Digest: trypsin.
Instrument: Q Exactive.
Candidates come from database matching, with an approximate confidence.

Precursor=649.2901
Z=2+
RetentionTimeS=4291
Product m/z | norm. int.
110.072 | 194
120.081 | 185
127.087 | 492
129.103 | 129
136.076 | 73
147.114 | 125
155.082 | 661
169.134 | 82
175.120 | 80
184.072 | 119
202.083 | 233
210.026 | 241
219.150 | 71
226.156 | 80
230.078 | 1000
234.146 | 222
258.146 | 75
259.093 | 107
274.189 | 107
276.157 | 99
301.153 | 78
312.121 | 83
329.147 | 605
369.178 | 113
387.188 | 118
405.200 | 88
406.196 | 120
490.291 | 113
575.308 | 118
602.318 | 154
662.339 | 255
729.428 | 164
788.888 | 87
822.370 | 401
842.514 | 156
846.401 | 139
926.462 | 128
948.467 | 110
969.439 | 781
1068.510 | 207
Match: NDVFC(cam)SGLEEK (confidence 75%); alternatively NDVFC(cam)SGIEEK (confidence 20%)
Neutral mass: 1296.566 Da
Explained peaks under the best match:
- y_1, 147.11
- y_2, 276.16
- y_3, 405.20
- y_5, 575.31
- y_6, 662.34
- y_7, 822.37
- y_8, 969.44
- y_9, 1068.51
- b_2, 230.08
- b_3, 329.15
- y_1-H2O, 129.10
- y_2-H2O, 258.15
- y_3-H2O, 387.19
- b_3-NH3, 312.12
- a_2, 202.08
- a_3, 301.15
- internal-EE, 259.09
- imm(F), 120.08
Apparently also in the isolation window: GPVDYINTHGTSTPVGDSK, 3+, precursor 648.98. Ions: b_2 155.08, y_2 234.15, b_4 369.18, y_4 406.20, y_6 602.32, y_10 948.47